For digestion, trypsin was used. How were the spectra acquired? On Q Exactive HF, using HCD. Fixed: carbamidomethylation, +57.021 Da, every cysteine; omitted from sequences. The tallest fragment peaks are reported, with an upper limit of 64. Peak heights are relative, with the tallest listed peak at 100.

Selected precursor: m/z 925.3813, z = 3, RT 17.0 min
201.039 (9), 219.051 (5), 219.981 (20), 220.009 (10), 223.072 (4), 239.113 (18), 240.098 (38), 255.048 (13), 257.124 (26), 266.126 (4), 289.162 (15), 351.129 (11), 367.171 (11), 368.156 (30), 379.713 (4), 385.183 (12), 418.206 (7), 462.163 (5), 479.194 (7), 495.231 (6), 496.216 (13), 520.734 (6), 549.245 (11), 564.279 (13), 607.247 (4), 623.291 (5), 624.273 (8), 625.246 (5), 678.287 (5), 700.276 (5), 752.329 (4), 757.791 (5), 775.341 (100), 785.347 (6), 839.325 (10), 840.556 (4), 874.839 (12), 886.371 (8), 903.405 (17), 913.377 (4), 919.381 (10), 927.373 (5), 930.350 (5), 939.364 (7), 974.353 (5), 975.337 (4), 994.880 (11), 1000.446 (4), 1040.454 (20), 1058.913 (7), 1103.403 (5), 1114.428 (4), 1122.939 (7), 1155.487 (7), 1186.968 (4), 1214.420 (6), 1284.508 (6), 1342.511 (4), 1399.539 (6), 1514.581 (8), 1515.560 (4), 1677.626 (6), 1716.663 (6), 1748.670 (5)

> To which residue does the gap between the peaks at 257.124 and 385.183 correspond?
The step is 128.059; glutamine (Q) has residue mass 128.059 and matches it.

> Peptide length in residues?
The peptide is 23 residues long.

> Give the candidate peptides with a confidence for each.
#1 QQQQQQQEAYDDEDHQPEMEGGR (high)

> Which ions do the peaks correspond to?
- b2-18, 239.113
- b2-17, 240.098
- b2, 257.124
- y5-18^2, 266.126
- y3, 289.162
- b3-18, 367.171
- b3-17, 368.156
- b3, 385.183
- y4, 418.206
- b4-18, 495.231
- b4-17, 496.216
- y9^2, 520.734
- y5, 549.245
- b5-18, 623.291
- b5-17, 624.273
- y6, 678.287
- y12^2, 700.276
- b6-17, 752.329
- y13^2, 757.791
- y7, 775.341
- y14^2, 839.325
- y15^2, 874.839
- y8-17, 886.371
- y8, 903.405
- parent-18^3, 919.381
- b15-18^2, 927.373
- y16-18^2, 930.350
- y16^2, 939.364
- y17-17^2, 994.880
- y9, 1040.454
- y18-17^2, 1058.913
- y19-17^2, 1122.939
- y10, 1155.487
- y20-17^2, 1186.968
- y11, 1284.508
- y12, 1399.539
- y13, 1514.581
- y14, 1677.626
- b14-18, 1716.663
- y15, 1748.670

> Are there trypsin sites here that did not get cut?
Zero missed sites.

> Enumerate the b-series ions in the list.
b2 and b3.

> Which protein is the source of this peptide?
HSP40, subfamily A (PF3D7_1437900, Q8IL88), residues 396 to 418.

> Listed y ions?
y3, y4, y5, y6, y7, y8, y9, y10, y11, y12, y13, y14, y15 and y16.